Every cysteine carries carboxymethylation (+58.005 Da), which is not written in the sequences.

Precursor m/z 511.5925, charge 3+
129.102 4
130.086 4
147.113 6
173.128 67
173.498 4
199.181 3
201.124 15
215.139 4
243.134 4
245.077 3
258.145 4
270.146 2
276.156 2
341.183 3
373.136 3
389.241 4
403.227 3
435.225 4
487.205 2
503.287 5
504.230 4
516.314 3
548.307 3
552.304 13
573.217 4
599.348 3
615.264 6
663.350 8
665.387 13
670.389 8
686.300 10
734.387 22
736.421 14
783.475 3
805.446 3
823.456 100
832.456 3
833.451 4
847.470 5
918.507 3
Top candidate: IEDEQALAM[Oxidation]QLQK
Confidence in the match: 0.99
PTMs: oxidation on M9; Chemical formula: C64H109N17O24S; Monoisotopic mass: 1531.7552 Da; Mass error: +0.3 ppm; Share of listed intensity explained: 27%; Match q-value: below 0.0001; Neutral mass: 1531.756 Da; Residues the ladder does not order: I1-E2, D3-E4, Q10-Q12
Matched peaks: y1-H2O (129.10); y1-NH3 (130.09); y1 (147.11); a2 (215.14); b2 (243.13); y2-NH3 (258.15); int DEQ (373.14); b4 (487.21); y4 (516.31); y5-CH4SO (599.35); b5 (615.26); y5 (663.35); y6-CH4SO (670.39); b6 (686.30); y6 (734.39); y7-CH4SO (783.48); y7 (847.47); y8 (918.51)

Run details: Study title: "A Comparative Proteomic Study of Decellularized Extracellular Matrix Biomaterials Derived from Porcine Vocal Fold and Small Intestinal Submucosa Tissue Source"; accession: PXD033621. Species sampled: Sus scrofa. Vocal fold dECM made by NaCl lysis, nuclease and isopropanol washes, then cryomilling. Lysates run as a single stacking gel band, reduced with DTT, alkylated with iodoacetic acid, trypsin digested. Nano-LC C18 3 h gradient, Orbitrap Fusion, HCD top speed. The sample: material: vocal fold; treatment: decellularized. Proteins were proteolysed with trypsin. The peptides were measured on Orbitrap Fusion.